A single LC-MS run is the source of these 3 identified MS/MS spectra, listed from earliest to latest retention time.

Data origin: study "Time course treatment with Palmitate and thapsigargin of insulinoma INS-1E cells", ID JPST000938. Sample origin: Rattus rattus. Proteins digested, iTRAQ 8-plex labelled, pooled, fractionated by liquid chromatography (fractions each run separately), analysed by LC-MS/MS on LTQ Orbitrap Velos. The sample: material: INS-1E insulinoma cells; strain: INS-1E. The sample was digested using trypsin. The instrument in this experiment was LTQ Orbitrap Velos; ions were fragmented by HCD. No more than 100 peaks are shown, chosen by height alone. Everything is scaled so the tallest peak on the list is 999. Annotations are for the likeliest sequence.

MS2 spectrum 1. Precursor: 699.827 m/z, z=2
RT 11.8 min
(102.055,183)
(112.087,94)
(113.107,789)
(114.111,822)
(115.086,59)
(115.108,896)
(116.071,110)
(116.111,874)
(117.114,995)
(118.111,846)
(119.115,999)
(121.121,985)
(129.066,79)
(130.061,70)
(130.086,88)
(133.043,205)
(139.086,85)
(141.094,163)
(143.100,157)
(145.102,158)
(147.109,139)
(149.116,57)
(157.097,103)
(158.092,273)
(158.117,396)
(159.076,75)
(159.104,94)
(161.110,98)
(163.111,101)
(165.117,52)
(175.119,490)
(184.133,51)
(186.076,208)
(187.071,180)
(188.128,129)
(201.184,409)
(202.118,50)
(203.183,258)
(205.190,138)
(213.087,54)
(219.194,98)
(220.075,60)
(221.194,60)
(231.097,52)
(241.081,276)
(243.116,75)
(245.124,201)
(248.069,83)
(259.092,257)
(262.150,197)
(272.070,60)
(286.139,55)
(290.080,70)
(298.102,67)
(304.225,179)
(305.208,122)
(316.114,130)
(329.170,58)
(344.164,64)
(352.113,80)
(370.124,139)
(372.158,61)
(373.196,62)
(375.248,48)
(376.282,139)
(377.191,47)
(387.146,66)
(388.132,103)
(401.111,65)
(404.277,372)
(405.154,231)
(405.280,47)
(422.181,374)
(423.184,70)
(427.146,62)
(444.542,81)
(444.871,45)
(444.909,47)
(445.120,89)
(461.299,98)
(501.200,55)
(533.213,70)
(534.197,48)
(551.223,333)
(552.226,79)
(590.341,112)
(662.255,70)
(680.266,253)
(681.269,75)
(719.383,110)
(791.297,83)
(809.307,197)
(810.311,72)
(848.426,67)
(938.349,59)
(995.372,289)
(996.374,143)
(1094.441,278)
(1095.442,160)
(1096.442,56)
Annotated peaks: tag reporter at 119.12 | tag reporter at 117.11 | tag reporter at 121.12 | tag reporter at 115.11 | tag reporter at 116.11 | tag reporter at 118.11 | tag reporter at 114.11 | tag reporter at 113.11 | y1 at 175.12 | y3 at 422.18 | b1 at 404.28 | y4 at 551.22 | y8 at 995.37 | y1-NH3 at 158.09 | y5 at 680.27 | y6++ at 405.15 | Imm-C(cam) at 133.04 | y2-NH3 at 245.12 | y6 at 809.31 | y2 at 262.15 | Imm-E at 102.06 | y8 isotope at 996.37 | a1 at 376.28 | int(EEE-H2O) at 370.12 | int(GEE) at 316.11 | tag ion at 305.21 | b3 at 590.34 | b4 at 719.38 | int(EEE) at 388.13 | b2 at 461.30 | Imm-R-NH3 at 112.09 | y6-H2O at 791.30 | y4 isotope at 552.23 | y5 isotope at 681.27 | y6 isotope at 810.31 | y5-H2O at 662.26 | y3 isotope at 423.18 | y4-H2O at 533.21 | b5 at 848.43 | int(GEE-H2O) at 298.10 | y7 at 938.35 | y4-NH3 at 534.20 | b1 isotope at 405.28
Best hit: [iTRAQ8plex]-VGEEEEC[Carbamidomethyl]SR
Match confidence: firm, 99%
Molecular formula: C48[13C]7H91N16[15N]O23S; Monoisotopic mass: 1397.6400 Da; Precursor neutral mass: 1397.639 Da

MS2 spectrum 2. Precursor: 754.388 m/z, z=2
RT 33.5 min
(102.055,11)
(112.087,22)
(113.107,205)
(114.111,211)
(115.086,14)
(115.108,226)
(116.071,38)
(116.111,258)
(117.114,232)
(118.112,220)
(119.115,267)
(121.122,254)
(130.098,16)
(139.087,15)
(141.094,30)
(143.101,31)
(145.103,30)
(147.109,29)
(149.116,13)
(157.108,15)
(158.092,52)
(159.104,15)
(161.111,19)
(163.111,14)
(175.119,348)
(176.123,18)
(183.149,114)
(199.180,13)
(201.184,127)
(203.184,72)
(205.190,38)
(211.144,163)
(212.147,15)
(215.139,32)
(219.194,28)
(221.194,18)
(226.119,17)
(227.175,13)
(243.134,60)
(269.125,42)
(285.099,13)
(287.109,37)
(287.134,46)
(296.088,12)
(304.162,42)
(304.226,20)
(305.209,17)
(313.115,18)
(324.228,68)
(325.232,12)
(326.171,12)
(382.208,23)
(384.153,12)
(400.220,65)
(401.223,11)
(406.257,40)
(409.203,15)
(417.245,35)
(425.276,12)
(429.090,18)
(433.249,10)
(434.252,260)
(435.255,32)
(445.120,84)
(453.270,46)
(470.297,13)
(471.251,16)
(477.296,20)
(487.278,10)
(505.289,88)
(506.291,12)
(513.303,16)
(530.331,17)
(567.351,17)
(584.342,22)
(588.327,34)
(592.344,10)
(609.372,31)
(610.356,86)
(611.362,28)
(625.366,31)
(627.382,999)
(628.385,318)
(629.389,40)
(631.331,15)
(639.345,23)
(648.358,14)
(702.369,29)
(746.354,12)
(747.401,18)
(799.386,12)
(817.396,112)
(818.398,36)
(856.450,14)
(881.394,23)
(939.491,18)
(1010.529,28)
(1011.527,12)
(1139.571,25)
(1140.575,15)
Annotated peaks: y5 at 627.38 | y1 at 175.12 | y5 isotope at 628.39 | tag reporter at 119.12 | b1 at 434.25 | tag reporter at 116.11 | tag reporter at 121.12 | tag reporter at 117.11 | tag reporter at 115.11 | tag reporter at 118.11 | tag reporter at 114.11 | tag reporter at 113.11 | int(PL) at 211.14 | int(PL-CO) at 183.15 | b5-CH4SO at 817.40 | b2 at 505.29 | y5-NH3 at 610.36 | int(PLL) at 324.23 | y3-NH3 at 400.22 | int(LE) at 243.13 | y1-NH3 at 158.09 | y2-NH3 at 287.13 | int(PLLE) at 453.27 | y2 at 304.16 | a1 at 406.26 | y5 2nd isotope at 629.39 | b5-CH4SO isotope at 818.40 | y3 at 417.25 | b3-CH4SO at 588.33 | b1 isotope at 435.26 | int(LE-CO) at 215.14 | y5-H2O at 609.37 | b4-CH4SO at 702.37 | y9-CH4SO at 1010.53 | y5-NH3 isotope at 611.36 | b5 at 881.39 | Imm-R-NH3 at 112.09 | a2 at 477.30 | y8-CH4SO at 939.49 | y1 isotope at 176.12 | y4 at 530.33 | tag ion at 305.21 | y4-NH3 at 513.30 | int(PL) isotope at 212.15 | y1-H2O at 157.11 | y7 at 856.45 | int(LL-CO) at 199.18 | int(LL) at 227.18 | y9-CH4SO isotope at 1011.53 | b2 isotope at 506.29 | int(DPL) at 326.17 | int(PLL) isotope at 325.23 | Imm-E at 102.06 | y3-NH3 isotope at 401.22 | b2-H2O at 487.28
Best hit: [iTRAQ8plex]-EAM[Oxidation]NDPLLER
Match confidence: firm, 99%
Molecular formula: C56[13C]7H106N17[15N]O22S; Monoisotopic mass: 1506.7655 Da; Precursor neutral mass: 1506.761 Da

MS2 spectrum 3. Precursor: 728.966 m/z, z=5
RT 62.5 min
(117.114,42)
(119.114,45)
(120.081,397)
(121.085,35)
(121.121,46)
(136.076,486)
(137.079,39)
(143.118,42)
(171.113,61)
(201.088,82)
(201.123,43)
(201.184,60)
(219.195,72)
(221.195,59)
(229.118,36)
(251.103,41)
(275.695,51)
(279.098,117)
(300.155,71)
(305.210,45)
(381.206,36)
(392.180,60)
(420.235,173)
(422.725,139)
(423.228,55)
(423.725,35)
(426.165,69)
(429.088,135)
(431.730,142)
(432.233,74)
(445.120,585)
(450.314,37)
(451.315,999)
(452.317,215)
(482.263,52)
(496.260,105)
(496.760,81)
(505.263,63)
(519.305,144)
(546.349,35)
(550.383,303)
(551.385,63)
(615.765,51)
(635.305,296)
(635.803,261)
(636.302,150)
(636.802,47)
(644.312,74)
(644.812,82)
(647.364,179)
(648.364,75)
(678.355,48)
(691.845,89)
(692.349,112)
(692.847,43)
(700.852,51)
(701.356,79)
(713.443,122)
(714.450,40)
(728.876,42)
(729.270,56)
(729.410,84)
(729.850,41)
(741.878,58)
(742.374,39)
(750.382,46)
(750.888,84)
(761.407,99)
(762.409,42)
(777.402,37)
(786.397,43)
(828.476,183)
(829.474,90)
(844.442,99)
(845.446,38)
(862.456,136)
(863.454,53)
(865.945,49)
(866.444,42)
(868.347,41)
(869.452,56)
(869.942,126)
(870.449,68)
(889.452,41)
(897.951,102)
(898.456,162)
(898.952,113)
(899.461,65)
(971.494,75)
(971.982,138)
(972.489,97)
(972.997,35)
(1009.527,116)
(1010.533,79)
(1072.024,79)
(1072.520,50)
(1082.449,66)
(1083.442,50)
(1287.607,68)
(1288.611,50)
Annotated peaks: y1 at 451.32 | Imm-Y at 136.08 | y2 at 550.38 | y1 isotope at 452.32 | y4 at 828.48 | b3 at 647.36 | b1 at 420.24 | y13++ isotope at 898.46 | b2 at 519.31 | y14++ isotope at 971.98 | b5 at 862.46 | y3 at 713.44 | int(YD) at 279.10 | b6 at 1009.53 | y13++ 2nd isotope at 898.95 | y13++ at 897.95 | b4 at 761.41 | b5-H2O at 844.44 | y14++ 2nd isotope at 972.49 | y4 isotope at 829.47 | int(AE) at 201.09 | b6 isotope at 1010.53 | y14++ at 971.49 | b3 isotope at 648.36 | int(VAE) at 300.16 | int(FYD) at 426.17 | b8 at 1287.61 | y13++ 3rd isotope at 899.46 | y2 isotope at 551.39 | int(VA) at 171.11 | int(YDI) at 392.18 | y12++ at 869.45 | b5 isotope at 863.45 | y2++ at 275.70 | b8 isotope at 1288.61 | y13-CH4SO++ at 865.95 | tag reporter at 121.12 | tag reporter at 119.11 | tag ion at 305.21 | int(DI-CO) at 201.12 | y13-CH4SO++ isotope at 866.44 | tag reporter at 117.11 | int(VA-CO) at 143.12 | b4 isotope at 762.41 | int(YD-CO) at 251.10 | y13-NH3++ at 889.45 | y3 isotope at 714.45 | Imm-Y isotope at 137.08 | b5-H2O isotope at 845.45 | int(DI) at 229.12 | y14++ 3rd isotope at 973.00
Best hit: [iTRAQ8plex]-DVQNTFYDIVAEFGPM[Oxidation]EHTQAVDYVK[iTRAQ8plex]
Match confidence: firm, 99%
Molecular formula: C150[13C]14H246N38[15N]2O51S; Monoisotopic mass: 3639.8017 Da; Precursor neutral mass: 3639.794 Da